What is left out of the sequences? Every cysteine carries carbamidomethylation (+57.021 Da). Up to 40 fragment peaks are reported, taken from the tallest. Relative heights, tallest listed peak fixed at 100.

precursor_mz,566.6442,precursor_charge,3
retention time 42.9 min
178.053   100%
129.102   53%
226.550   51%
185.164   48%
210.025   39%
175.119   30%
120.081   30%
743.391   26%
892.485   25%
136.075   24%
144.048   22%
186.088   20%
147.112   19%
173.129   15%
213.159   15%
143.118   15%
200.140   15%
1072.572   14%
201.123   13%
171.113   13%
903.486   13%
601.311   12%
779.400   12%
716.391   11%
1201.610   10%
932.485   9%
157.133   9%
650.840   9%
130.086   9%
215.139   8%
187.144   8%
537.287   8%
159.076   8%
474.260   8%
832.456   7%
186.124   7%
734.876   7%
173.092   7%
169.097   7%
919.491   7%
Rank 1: LVANVEGGNKELEGLR
Assignment confidence: probable
Mods: none
Chemical formula: C72H124N22O25
Theoretical neutral mass: 1696.9108 Da
Matched intensity: 25%
Bonds covered: 7 of 15
Peaks accounted for: y1 (175.119); a2 (185.164); b2 (213.159); y4 (474.260); y11(2+) (601.311); y12(2+) (650.840); y6 (716.391); y14-NH3(2+) (734.876); y14(2+) (743.391); y10 (1072.572); y11 (1201.610)

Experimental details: Experimental condition: material: tomb wall material. Proteins were digested with trypsin. Spectra from Orbitrap Exploris 480.